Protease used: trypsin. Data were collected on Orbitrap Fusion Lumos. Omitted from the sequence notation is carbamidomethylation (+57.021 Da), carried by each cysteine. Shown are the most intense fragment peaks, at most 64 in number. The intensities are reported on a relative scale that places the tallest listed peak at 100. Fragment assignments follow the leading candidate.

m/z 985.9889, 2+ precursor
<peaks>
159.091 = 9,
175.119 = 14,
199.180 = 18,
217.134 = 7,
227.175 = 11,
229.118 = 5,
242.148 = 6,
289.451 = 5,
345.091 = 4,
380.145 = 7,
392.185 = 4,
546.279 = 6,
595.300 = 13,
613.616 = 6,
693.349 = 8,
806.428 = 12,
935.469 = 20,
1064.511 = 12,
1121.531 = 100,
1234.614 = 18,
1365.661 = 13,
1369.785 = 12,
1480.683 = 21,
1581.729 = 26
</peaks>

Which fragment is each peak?
y1	175.119
y6	806.428
y7	935.469
y8	1064.511
y9	1121.531
y10	1234.614
y11	1365.661
y12	1480.683
y13	1581.729
b2	227.175
a2	199.180
internal-YTD	380.145
immonium W	159.091

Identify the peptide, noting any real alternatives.
ILYTDMLGEENAFLWR - confident, 99%

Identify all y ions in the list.
y1, y6, y7, y8, y9, y10, y11, y12 and y13.